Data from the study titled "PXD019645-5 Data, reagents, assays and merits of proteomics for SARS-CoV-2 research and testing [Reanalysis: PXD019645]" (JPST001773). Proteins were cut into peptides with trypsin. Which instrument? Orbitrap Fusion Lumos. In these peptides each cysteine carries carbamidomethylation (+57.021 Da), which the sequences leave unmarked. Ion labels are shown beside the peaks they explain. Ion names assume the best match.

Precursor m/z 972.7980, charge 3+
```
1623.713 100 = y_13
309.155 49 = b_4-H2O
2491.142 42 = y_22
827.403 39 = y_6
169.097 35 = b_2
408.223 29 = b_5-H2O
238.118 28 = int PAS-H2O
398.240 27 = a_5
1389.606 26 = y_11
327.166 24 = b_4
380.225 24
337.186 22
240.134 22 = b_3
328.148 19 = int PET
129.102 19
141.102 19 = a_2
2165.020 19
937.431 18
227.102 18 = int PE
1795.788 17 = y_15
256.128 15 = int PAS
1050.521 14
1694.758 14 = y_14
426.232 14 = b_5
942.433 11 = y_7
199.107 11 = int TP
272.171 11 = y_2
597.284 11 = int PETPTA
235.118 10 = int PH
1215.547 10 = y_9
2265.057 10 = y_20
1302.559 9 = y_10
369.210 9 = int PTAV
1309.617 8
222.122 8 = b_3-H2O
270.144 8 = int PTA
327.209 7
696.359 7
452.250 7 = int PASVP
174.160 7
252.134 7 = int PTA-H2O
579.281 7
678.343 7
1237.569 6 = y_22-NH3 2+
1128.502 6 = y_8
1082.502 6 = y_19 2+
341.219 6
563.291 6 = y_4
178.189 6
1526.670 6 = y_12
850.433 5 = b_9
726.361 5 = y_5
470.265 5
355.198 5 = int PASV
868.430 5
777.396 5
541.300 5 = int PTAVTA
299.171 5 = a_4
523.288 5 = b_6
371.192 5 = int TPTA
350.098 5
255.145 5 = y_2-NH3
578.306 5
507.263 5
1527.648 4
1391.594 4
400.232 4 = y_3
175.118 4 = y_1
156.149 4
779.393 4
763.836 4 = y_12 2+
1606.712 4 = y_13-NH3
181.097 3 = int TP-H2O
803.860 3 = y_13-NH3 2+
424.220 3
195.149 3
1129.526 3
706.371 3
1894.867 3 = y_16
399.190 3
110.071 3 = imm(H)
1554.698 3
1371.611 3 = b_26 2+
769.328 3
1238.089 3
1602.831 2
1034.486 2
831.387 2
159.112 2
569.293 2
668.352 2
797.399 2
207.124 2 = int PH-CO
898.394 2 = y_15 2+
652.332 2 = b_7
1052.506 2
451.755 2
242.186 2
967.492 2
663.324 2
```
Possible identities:
1. APASVPETPTAVTAPHSSSWDTYYQPR, probability 0.99
Modifications: none
Chemical formula: C130H190N34O43
Calculated monoisotopic mass: 2915.3726 Da
Precursor mass error: -0.1 ppm
Share of listed intensity explained: 74%
Bond coverage: 24 of 26
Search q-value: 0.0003
Neutral mass: 2915.372 Da
Order taken from the database: A1-P2, T10-A11